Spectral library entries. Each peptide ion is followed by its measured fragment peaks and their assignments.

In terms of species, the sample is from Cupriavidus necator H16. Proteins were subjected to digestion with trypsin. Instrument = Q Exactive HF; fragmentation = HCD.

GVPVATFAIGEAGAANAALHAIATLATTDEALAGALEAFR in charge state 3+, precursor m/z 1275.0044
BEGIN PEAKS
268.165 357 <int(PVA)>
320.160 57 <int(ATF)>
322.187 147 <y(2)>
325.187 152
351.202 214
353.218 69 <b(4)>
369.213 209 <int(PVAT)>
391.197 91 <int(ATFA)>
393.224 230 <y(3)>
396.260 119 <a(5)>
424.255 198 <b(5)>
476.251 57
488.286 73
498.270 124
504.282 80
516.282 128 <int(PVATF)>
522.267 195 <y(4)>
525.302 171 <b(6)>
569.308 122
587.318 392 <int(PVATFA)>
626.323 57
635.351 173 <y(5)>
644.331 72
654.360 153 <b(7)-H2O>
672.369 79 <b(7)>
682.391 95
700.402 247
706.389 164 <y(6)>
715.414 72 <a(8)>
725.398 111 <b(8)-H2O>
739.414 61
743.409 287 <b(8)>
757.425 168
763.409 739 <y(7)>
777.400 74
834.447 512 <y(8)>
838.484 116 <b(9)-H2O>
856.492 233 <b(9)>
867.451 67
886.463 91
913.515 61 <b(10)>
923.994 69
947.530 272 <y(9)>
957.506 84
959.510 59
961.522 77
963.461 75
1001.032 75
1010.536 58
1014.525 69
1018.567 210 <y(10)>
1034.497 95
1042.559 72 <b(11)>
1071.564 60 <y(21) 2+>
1113.594 90 <b(12)>
1147.600 483 <y(11)>
1217.308 87
1218.623 145
1256.663 90
1260.667 62
1262.638 351 <y(12)>
1291.685 99 <y(26) 2+>
1319.670 60
1327.204 63 <y(27) 2+>
1327.705 117 <y(27) 2+ 13C>
1331.709 91
1347.712 66
1355.712 296 <y(28) 2+>
1363.685 330 <y(13)>
1391.231 264 <y(29) 2+>
1414.746 58
1432.752 61
1446.737 77
1455.752 170 <y(30) 2+>
1464.732 582 <y(14)>
1475.260 101 <y(31)-H2O 2+>
1475.758 205 <y(31)-NH3 2+>
1484.264 1000 <y(31) 2+>
1503.792 88
1532.301 72 <y(32)-NH3 2+>
1535.769 734 <y(15)>
1540.806 423 <y(32) 2+>
1567.816 93 <y(33)-NH3 2+>
1576.324 430 <y(33) 2+>
1641.857 57
1648.856 222 <y(16)>
1649.856 447 <y(34) 2+>
1691.876 78 <y(35)-NH3 2+>
1700.384 261 <y(35) 2+>
1727.394 57 <y(36)-NH3 2+>
1735.904 179 <y(36) 2+>
1749.901 318 <y(17)>
1785.934 81
1820.938 535 <y(18)>
1834.470 61
1846.981 58
1934.023 230 <y(19)>
2005.060 270 <y(20)>
2142.122 170 <y(21)>
2255.198 58 <y(22)>
END PEAKS
How sure: near certain, 99%